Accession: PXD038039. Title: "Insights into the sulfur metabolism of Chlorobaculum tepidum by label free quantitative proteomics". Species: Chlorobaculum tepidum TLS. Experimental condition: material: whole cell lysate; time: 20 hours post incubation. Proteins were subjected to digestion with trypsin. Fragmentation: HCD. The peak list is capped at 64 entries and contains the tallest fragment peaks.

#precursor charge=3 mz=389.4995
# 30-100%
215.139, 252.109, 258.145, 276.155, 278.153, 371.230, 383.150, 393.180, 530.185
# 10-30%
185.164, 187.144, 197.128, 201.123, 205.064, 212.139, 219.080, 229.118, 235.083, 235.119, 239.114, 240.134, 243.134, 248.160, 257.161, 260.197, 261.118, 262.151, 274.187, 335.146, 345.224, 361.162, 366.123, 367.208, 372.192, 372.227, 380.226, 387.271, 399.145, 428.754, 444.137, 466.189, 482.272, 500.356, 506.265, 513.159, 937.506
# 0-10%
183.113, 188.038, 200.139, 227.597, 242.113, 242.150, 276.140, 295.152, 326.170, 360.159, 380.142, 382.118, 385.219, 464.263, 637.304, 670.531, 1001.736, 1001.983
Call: NHMM[Oxidation]MIDMK, 65%; NHM[Oxidation]MMIDMK, 30%
Protein match: Adenylylsulfate reductase, alpha subunit (apsA, Q8KE27) | Observed mass: 1165.477 Da
Ions assigned for the first candidate: 278.15 y2; 393.18 y3; 506.27 y4; 637.30 y5; 252.11 b2; 383.15 b3; 530.19 b4; 235.08 b2-NH3; 366.12 b3-NH3; 466.19 b4-CH4SO; 513.16 b4-NH3; 360.16 int(MID)